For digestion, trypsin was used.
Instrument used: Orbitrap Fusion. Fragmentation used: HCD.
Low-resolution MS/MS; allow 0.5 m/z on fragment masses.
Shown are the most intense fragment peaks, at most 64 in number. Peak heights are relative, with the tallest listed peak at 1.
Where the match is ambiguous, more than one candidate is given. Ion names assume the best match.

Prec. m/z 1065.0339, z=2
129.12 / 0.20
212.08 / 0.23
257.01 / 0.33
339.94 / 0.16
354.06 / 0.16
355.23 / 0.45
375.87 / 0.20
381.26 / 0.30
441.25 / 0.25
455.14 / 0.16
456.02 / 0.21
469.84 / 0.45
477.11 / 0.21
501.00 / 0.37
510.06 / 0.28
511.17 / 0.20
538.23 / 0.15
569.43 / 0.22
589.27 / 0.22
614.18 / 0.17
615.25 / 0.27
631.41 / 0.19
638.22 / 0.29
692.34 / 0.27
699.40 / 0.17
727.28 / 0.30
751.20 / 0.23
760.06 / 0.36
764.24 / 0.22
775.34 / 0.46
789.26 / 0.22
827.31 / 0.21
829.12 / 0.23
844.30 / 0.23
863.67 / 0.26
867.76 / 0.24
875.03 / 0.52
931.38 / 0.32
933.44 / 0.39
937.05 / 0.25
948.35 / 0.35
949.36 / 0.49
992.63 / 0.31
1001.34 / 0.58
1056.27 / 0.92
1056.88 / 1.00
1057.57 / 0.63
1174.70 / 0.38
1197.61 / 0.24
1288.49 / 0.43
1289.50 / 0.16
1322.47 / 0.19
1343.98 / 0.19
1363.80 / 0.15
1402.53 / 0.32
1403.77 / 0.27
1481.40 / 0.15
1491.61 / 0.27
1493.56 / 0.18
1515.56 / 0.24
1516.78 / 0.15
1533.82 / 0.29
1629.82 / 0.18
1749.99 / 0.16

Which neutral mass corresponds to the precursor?
Evaluating 2 × (m/z − 1.00728) gives 2128.053 Da.

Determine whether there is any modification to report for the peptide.
No reportable modification.

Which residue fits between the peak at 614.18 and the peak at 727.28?
The spacing comes out at 113.10. That corresponds to leucine or isoleucine (L/I), residue mass 113.08.

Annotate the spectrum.
y3 +FSK = 381.26, y4 +E = 510.06, y5 +Q = 638.22, y6 +H = 775.34, y8 +SA = 933.44, y10 +IQ = 1174.70, y11 +N = 1288.49, y12 +N = 1402.53, y13 +L = 1515.56, y16 2+ +EDL = 937.05, y17 2+ +Q = 1001.34, b2 +KQ = 257.01, b4 +ED = 501.00, b5 +L = 614.18, b6 +L = 727.28, b13 = 1491.61, b15 2+ +QE = 875.03, b16 2+ +F = 948.35, y1-H2O = 129.12, a6 = 699.40, parent-H2O 2+ = 1056.27, parent-NH3 2+ = 1056.88, y11 iso1 = 1289.50

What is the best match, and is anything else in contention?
{"KQEDLLNNIQSAHQEFSK": 0.99}